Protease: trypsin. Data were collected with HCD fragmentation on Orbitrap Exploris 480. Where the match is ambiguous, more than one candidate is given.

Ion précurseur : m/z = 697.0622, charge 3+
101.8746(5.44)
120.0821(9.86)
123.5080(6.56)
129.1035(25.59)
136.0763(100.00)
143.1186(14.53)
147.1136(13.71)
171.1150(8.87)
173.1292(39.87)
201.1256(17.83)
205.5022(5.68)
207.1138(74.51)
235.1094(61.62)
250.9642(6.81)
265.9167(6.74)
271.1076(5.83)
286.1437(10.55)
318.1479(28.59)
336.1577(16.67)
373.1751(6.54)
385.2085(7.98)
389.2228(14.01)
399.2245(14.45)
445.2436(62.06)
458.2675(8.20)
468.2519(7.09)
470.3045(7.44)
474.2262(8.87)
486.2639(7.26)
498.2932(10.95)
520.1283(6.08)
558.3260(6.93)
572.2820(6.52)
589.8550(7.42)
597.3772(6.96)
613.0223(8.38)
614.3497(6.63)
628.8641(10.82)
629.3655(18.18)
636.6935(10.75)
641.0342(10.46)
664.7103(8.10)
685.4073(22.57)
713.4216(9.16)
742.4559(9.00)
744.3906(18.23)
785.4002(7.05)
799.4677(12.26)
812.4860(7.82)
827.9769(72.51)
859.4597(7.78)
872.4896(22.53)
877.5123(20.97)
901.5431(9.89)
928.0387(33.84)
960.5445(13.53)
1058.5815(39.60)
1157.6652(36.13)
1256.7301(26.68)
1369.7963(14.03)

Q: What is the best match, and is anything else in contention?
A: YATVGDIIVVSVKDALPNSK (confident)

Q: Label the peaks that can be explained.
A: 136.08 [Imm-Y], 207.11 [a2], 827.98 [y16^2], 445.24 [y4], 235.11 [b2], 173.13 [int. TV-CO], 1058.58 [y10], 1157.67 [y11], 928.04 [y18^2], 318.15 [b3-H2O], 1256.73 [y12], 129.10 [y1-H2O], 685.41 [y13^2], 872.49 [y8], 877.51 [y17^2], 744.39 [y7], 629.37 [y6], 201.13 [int. TV], 336.16 [b3], 399.22 [int. GDII], 147.11 [y1], 799.47 [y15^2], 628.86 [y12^2], 286.14 [int. GDI], 385.21 [int. VGDI], 558.33 [y5], 373.18 [int. TVGD]

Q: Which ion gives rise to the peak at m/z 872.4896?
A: The peak at m/z 872.4896 belongs to y8, i.e. the last 8 residues (KDALPNSK), charge 1+.

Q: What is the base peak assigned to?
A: The peak at m/z 136.0763 is Imm-Y: the immonium ion of tyrosine.

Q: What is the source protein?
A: Large ribosomal subunit protein uL14 (rplN, A0A4P6HMI7, Solidesulfovibrio carbinolicus), residues 32 to 51.